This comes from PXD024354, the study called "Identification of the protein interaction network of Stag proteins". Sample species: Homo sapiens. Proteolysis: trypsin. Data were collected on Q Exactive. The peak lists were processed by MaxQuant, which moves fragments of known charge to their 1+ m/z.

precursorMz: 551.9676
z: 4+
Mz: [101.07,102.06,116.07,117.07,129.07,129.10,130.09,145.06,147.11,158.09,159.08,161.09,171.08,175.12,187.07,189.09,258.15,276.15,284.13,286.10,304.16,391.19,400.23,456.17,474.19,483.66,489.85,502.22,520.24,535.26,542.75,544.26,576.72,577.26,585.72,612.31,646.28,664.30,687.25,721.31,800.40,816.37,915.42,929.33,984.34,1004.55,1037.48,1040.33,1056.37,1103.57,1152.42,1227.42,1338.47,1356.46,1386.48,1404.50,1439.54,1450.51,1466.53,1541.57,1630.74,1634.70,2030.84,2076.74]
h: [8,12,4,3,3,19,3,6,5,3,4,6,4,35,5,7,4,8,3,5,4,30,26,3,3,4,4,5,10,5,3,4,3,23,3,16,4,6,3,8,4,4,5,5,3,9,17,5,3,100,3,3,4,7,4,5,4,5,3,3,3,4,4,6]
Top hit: KGDVEGSQSQDEGEGSGESER + a calcium ion in place of two protons (+37.947 Da) (site open), probability 0.40; anything else, probability 0.60
Measured neutral mass: 2203.841 Da
Ion assignments:
101.07: imm. Q
102.06: imm. E
158.09: y1-NH3
175.12: y1
284.13: b3-NH3
304.16: y2
391.19: y3
502.22: y4-H2O
520.24: y4
576.72: b11-NH3²⁺
577.26: y5
646.28: y6-H2O
664.30: y6
721.31: y7
1152.42: b11-NH3
1338.47: b13-NH3
1386.48: y13-H2O
1404.50: y13
1466.53: b14-H2O
1541.57: b15
2076.74: y20